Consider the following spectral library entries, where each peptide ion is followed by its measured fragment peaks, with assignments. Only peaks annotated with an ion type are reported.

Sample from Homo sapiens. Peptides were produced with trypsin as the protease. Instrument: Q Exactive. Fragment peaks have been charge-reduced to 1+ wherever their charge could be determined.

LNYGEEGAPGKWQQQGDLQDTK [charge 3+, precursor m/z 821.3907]
200.139 4 a2
211.108 17 b2-NH3
221.092 7 YG internal
228.134 48 b2
230.148 3 y2-H2O
248.161 39 y2
259.091 6 EE internal
283.177 26 PGK internal
363.186 8 y3
431.191 4 b4-NH3
464.179 3 NYGE internal
491.251 4 y4
597.317 7 PGKWQ internal
604.329 14 y5
776.379 11 y7
806.393 5 y14-NH3(2+)
943.463 5 y17(2+)
1015.476 6 y9-NH3
1032.511 4 y9
1036.484 13 y19(2+)
1346.637 5 y11
1628.803 100 y14
1756.869 18 y16
P(correct): 0.99

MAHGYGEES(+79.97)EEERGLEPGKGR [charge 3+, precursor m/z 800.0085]
175.090 2 a2
195.088 6 HG internal
209.103 2 AH internal
322.134 6 b3-H2O
340.143 19 b3
397.164 5 b4
485.277 1 y9(2+)
514.307 10 y5
532.229 2 a5
560.225 2 b5
614.324 2 y11(2+)
678.843 2 y12(2+)
777.876 5 y14-H3PO4(2+)
875.331 1 b8
1029.938 2 y18(2+)
1098.606 9 y10
1740.816 22 y16-H3PO4
1903.873 26 y17-H3PO4
1960.900 87 y18-H3PO4
2097.959 100 y19-H3PO4
2195.945 19 y19
P(correct): 0.98